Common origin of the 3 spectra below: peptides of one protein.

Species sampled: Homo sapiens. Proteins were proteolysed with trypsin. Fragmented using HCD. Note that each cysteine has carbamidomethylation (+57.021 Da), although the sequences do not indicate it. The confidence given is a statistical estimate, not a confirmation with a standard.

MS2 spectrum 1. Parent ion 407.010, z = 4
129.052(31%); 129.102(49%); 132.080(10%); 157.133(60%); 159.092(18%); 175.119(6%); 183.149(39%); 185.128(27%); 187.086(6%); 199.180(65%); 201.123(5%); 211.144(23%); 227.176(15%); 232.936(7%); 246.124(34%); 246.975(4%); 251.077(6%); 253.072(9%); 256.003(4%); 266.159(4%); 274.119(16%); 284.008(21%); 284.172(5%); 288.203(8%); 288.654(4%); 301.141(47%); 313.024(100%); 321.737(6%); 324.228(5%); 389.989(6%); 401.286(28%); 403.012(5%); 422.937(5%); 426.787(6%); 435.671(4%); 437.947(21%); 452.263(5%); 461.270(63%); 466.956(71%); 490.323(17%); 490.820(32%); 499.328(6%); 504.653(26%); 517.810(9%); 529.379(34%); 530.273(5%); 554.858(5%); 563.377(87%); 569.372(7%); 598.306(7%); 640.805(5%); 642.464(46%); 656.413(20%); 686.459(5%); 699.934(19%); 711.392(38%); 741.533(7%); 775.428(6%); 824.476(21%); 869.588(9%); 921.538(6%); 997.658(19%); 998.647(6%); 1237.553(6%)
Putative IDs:
  LLSWKQQVLKLLR (99%)
Peaks accounted for: Imm-W 159.092, y1 175.119, a2 199.180, int(LS) 201.123, b2 227.176, int(SW-CO) 246.124, int(SW) 274.119, y2 288.203, y5++ 321.737, y3 401.286, y7-NH3++ 426.787, y10+++ 437.947, y11+++ 466.956, y8-NH3++ 490.820, y8++ 499.328, y12+++ 504.653, y4 529.379, int(SWKQ) 530.273, y9-NH3++ 554.858, y9++ 563.377, y5 642.464, y10++ 656.413, y11++ 699.934, y6 741.533, y7 869.588, y8 997.658

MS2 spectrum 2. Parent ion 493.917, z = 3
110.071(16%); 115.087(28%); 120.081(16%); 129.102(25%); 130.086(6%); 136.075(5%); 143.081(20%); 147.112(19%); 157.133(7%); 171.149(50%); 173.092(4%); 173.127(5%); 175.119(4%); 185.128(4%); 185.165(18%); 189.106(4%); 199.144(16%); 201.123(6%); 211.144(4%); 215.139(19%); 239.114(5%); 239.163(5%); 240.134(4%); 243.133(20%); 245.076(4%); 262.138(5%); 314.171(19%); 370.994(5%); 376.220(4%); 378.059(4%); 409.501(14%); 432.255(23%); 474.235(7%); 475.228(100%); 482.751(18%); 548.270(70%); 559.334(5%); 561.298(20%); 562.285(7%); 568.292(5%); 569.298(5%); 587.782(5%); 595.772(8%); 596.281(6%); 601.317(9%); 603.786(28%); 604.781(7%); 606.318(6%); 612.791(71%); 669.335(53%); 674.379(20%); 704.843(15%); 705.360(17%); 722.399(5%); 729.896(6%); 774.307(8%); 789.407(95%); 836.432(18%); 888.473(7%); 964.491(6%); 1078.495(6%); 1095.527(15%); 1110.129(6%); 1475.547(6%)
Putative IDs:
  AALEMQNYRQQK (99%)
Peaks accounted for: a2 115.087, y1-H2O 129.102, y1-NH3 130.086, Imm-Y 136.075, b2 143.081, y1 147.112, int(ALE) 314.171, y7-NH3++ 474.235, y7++ 482.751, y8++ 548.270, y4 559.334, y9-H2O++ 603.786, y9++ 612.791, y10++ 669.335, y11++ 704.843, y5-NH3 705.360, y5 722.399, y6 836.432, y7 964.491, y8-NH3 1078.495, y8 1095.527

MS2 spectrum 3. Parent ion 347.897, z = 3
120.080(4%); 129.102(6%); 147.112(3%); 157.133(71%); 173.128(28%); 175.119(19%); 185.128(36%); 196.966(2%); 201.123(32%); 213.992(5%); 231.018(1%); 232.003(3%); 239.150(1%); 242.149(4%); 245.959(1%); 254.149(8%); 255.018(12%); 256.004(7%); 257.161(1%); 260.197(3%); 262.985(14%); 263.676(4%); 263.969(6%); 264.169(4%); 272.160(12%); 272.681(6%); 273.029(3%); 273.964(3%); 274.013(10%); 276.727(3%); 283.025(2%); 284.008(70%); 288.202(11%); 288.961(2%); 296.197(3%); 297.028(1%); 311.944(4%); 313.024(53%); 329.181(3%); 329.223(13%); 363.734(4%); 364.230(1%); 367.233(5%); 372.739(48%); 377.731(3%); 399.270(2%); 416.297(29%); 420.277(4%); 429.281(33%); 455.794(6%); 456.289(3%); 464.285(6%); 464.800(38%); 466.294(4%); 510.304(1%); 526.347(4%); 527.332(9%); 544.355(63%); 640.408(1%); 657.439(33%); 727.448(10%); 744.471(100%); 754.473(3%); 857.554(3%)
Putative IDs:
  IALSIQKLR (99%)
Peaks accounted for: a2 157.133, int(LS-CO) 173.128, y1 175.119, b2 185.128, int(LS) 201.123, int(IQ) 242.149, int(ALS-H2O) 254.149, int(QK) 257.161, y4-NH3++ 264.169, int(ALS) 272.160, y4++ 272.681, y2 288.202, int(SIQ) 329.181, y5++ 329.223, y6-H2O++ 363.734, b4-H2O 367.233, y6++ 372.739, y3-NH3 399.270, y3 416.297, y7-H2O++ 420.277, y7++ 429.281, y8-H2O++ 455.794, y8-NH3++ 456.289, y8++ 464.800, y4-H2O 526.347, y4-NH3 527.332, y4 544.355, y5-NH3 640.408, y5 657.439, y6-NH3 727.448, y6 744.471, b7 754.473, y7 857.554

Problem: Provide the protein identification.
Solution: Protein Smaug homolog 2 (SAMD4B, Q5PRF9).

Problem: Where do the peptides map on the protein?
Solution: IALSIQKLR (349-357), LLSWKQQVLKLLR (520-532), AALEMQNYRQQK (538-549).

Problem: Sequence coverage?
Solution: Coverage: 34 of 694 residues, 5%.